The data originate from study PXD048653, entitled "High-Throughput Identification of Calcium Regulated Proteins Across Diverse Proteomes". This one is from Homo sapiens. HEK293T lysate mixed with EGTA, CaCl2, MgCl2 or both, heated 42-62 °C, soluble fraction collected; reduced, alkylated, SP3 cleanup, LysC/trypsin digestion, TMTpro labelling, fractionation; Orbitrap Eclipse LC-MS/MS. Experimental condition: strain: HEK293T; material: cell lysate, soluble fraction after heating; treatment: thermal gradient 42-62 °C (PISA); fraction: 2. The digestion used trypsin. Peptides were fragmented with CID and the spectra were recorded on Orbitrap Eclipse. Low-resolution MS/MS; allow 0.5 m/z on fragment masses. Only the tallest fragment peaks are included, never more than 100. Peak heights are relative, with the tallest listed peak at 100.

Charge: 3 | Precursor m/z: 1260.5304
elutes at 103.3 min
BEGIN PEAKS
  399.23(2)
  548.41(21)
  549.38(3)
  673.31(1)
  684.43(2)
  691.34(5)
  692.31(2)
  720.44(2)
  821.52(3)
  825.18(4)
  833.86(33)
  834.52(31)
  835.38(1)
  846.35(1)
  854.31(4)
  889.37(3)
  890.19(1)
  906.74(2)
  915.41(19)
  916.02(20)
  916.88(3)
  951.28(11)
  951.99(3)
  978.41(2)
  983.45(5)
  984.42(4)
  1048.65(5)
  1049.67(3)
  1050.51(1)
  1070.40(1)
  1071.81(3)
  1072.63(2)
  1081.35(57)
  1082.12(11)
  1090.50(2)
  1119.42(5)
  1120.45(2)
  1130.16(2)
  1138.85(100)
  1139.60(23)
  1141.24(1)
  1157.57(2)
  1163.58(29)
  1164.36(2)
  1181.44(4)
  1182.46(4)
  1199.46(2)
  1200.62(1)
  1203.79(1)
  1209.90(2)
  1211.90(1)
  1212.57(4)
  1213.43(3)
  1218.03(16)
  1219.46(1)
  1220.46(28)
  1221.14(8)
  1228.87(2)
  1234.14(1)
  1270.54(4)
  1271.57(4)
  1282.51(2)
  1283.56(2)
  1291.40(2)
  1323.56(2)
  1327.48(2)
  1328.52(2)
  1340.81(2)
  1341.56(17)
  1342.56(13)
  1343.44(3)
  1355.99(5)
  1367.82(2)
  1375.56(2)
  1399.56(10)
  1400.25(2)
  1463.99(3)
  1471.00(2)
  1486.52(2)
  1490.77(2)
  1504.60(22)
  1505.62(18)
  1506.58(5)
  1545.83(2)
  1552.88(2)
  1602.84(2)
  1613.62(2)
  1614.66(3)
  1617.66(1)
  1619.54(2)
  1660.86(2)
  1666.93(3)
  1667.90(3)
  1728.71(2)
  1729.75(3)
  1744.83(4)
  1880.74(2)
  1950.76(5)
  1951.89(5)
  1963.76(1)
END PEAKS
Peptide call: [Acetyl]-SYPADDYESEAAYDPYAYPSDYDMHTGDPK[TMTpro] - 0.99
Modifications: acetylation on the N-terminus and a TMTpro tag on K30
Mass error: -1.3 ppm
Matched intensity: 65%
Protein match: Eukaryotic translation initiation factor 3 subunit L (EIF3L, Q9Y262)
Organism: Homo sapiens
Residues whose order the peaks leave open: S1-Y2, P3-D6, S9-E10, P15-Y16, P19-H25, G27-D28, P29-K30
Annotation: y2 548.41 | y2 M+1 549.38 | b6 691.34 | b6 M+1 692.31 | y4 720.44 | y5 821.52 | y12^2 833.86 | b7 854.31 | y13^2 915.41 | y14^2 951.28 | b8 983.45 | b8 M+1 984.42 | y16^2 1081.35 | y17^2 1138.85 | y28^3 1163.58 | b10-H2O 1181.44 | b10-H2O M+1 1182.46 | b10 1199.46 | b10 M+1 1200.62 | y18^2 1220.46 | b11 1270.54 | b11 M+1 1271.57 | y20^2 1291.40 | b12-H2O 1323.56 | b12 1341.56 | b12 M+1 1342.56 | y22^2 1399.56 | b13 1504.60 | b13 M+1 1505.62 | y12 1666.93 | y12 M+1 1667.90 | b17 1950.76 | b17 M+1 1951.89